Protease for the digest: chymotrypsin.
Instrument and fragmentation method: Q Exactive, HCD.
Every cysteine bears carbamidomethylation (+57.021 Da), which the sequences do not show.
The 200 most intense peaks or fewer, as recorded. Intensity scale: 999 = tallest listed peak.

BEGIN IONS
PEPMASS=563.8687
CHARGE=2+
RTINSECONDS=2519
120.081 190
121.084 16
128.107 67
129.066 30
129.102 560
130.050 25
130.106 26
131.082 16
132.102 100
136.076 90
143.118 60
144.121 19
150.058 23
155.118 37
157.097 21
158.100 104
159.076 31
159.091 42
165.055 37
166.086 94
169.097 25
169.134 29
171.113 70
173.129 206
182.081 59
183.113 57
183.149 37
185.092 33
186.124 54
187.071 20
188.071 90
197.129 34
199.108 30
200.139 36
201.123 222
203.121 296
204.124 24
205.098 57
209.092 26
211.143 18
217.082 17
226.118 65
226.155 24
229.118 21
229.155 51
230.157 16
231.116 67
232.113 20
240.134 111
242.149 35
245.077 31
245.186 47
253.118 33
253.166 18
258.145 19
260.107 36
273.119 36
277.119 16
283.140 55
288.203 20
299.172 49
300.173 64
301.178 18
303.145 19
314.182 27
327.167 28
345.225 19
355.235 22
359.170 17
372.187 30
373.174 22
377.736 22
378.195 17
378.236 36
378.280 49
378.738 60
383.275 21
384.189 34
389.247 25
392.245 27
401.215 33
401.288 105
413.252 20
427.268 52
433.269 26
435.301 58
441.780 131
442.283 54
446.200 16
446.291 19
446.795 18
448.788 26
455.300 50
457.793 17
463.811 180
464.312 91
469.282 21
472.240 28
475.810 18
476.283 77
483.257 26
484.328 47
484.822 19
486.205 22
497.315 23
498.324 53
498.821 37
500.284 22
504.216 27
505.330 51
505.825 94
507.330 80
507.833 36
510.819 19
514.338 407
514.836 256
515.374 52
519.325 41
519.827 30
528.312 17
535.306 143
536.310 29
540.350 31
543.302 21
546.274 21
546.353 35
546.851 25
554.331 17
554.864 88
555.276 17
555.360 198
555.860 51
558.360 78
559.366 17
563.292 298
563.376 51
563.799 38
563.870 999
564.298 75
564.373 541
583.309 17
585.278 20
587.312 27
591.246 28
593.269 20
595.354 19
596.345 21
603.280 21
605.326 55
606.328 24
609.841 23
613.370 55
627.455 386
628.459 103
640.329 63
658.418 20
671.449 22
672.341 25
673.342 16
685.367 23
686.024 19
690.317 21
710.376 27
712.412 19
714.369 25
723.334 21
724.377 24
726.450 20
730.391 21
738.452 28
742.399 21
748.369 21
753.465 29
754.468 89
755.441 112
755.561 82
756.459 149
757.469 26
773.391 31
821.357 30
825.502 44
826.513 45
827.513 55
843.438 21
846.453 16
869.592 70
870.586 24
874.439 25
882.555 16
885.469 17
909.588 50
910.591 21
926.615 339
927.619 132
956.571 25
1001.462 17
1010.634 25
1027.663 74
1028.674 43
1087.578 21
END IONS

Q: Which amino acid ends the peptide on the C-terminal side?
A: That is leucine or isoleucine (L/I).

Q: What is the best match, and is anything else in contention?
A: VTGNKILRIL, very strong, 99%

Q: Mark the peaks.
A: y1 at 132.102, y2 at 245.186, y3 at 401.288, y5 at 627.455, y6^2+ at 378.280, y7 at 869.592, y7^2+ at 435.301, y8 at 926.615, y8^2+ at 463.811, y9 at 1027.663, y9^2+ at 514.338, b2 at 201.123, b3 at 258.145, b4 at 372.187, b5 at 500.284, b6 at 613.370, b7 at 726.450, b8 at 882.555, b8^2+ at 441.780, b9^2+ at 498.324, y3-18 at 383.275, y8-17 at 909.588, y8-17^2+ at 455.300, y9-17 at 1010.634, y9-18^2+ at 505.330, y9-17^2+ at 505.825, b2-18 at 183.113, b3-18 at 240.134, b5-17 at 483.257, b6-18 at 595.354, b6-17 at 596.345, b8-17^2+ at 433.269, a2 at 173.129, precursor-18^2+ at 554.864, precursor-17^2+ at 555.360, precursor^2+ at 563.870, internal TG-28 at 131.082, internal TG at 159.076, internal TGN at 273.119, internal TGNK at 401.215, internal GNKI at 413.252, b8^2+ isotope at 442.283, y8^2+ isotope at 464.312, b9^2+ isotope at 498.821, y9^2+ isotope at 514.836, precursor-17^2+ isotope at 555.860, precursor^2+ isotope at 564.373, y5 isotope at 628.459, y8-17 isotope at 910.591, y8 isotope at 927.619, y9 isotope at 1028.674
Likely also present: MVDEKMSPTIGKQLL, charge 3, m/z 563.97; its peaks: b2 at 231.116, y5 at 558.360, b5 at 603.280, y6 at 671.449, b7 at 821.357